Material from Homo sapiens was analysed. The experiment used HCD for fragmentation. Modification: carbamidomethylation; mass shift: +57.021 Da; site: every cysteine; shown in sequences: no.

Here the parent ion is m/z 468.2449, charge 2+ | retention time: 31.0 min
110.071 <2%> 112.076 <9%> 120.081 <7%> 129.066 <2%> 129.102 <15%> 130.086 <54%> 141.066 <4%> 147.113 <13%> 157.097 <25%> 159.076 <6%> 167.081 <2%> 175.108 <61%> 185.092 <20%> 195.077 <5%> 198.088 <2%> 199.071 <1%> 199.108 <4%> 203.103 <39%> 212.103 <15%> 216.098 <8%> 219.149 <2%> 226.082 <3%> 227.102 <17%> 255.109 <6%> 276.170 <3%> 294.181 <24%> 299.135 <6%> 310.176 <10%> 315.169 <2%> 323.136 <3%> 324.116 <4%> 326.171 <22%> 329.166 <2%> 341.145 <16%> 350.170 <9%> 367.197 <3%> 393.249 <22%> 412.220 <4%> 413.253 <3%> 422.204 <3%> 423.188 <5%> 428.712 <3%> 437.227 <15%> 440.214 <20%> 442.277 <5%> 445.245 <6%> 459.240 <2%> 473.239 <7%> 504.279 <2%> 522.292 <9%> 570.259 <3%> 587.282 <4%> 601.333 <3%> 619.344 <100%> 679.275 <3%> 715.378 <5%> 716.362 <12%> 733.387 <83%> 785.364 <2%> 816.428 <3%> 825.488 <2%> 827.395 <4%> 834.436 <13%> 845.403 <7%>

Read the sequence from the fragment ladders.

Precursor neutral mass is 934.475 Da (m/z 468.2449, charge state 2+).

y series read C-terminus first; origin at water plus a proton (19.018):
y1 147.113: +128.095 = K
y2 294.181: +147.068 = F
y3 393.249: +99.068 = V
y4 522.292: +129.043 = E
y5 619.344: +97.052 = P
y6 733.387: +114.043 = N
y7 834.436: +101.049 = T
From the end of the y ladder to the whole peptide (MH+): 101.05 = T

Peptide match TTNPEVFK; calc. mass 934.476 Da.

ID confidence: 99%
Fragment assignments: 619.344 = y5, 733.387 = y6, 175.108 = a2, 130.086 = y1-NH3, 203.103 = b2, 294.181 = y2, 326.171 = int(PEV), 393.249 = y3, 185.092 = b2-H2O, 440.214 = int(NPEV), 227.102 = int(PE), 341.145 = int(NPE), 212.103 = int(NP), 129.102 = y1-H2O, 147.113 = y1, 834.436 = y7, 716.362 = y6-NH3, 310.176 = y5++, 522.292 = y4, 216.098 = int(TN), 473.239 = int(PEVF), 120.081 = F immonium, 299.135 = b3-H2O, 715.378 = y6-H2O, 199.108 = int(PE-CO), 367.197 = y6++, 323.136 = int(NPE-H2O), 276.170 = y2-H2O, 601.333 = y5-H2O, 816.428 = y7-H2O, 504.279 = y4-H2O, 459.240 = precursor-H2O++, 198.088 = int(TN-H2O)